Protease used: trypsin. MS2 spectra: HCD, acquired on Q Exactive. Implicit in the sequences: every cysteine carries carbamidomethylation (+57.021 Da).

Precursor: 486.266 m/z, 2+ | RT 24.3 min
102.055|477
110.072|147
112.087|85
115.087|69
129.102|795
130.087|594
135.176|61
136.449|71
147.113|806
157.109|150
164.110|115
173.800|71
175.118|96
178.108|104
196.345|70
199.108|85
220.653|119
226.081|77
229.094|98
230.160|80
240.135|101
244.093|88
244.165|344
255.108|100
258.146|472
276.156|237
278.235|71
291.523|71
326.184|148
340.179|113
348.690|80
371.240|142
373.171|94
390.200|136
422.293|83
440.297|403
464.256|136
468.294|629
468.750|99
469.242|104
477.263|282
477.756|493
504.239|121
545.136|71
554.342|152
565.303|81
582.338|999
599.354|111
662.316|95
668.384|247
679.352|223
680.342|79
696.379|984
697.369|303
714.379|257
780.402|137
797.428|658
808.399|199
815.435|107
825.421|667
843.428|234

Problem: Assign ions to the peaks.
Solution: y1 at 147.113 | y2 at 276.156 | y3 at 390.200 | y4 at 504.239 | y6 at 714.379 | y7 at 815.435 | b4 at 468.294 | b5 at 582.338 | b6 at 696.379 | b6²⁺ at 348.690 | b7 at 825.421 | y1-H2O at 129.102 | y1-NH3 at 130.087 | y2-H2O at 258.146 | y3-NH3 at 373.171 | b6-NH3 at 679.352 | b6-NH3²⁺ at 340.179 | b7-NH3 at 808.399 | a2 at 230.160 | a4 at 440.297 | a5 at 554.342 | a6 at 668.384 | a7 at 797.428 | precursor-H2O²⁺ at 477.263 | precursor-NH3²⁺ at 477.756 | int. TP at 199.108 | int. NE-H2O at 226.081 | int. NN at 229.094 | int. NE at 244.093 | imm(E) at 102.055 | imm(R-NH3) at 112.087

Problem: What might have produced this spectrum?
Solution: RTPINNEK (high, 99%)

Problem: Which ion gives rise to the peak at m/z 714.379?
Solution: The ion y6 gives the peak at m/z 714.379; it corresponds to the last 6 residues (PINNEK), charge 1+.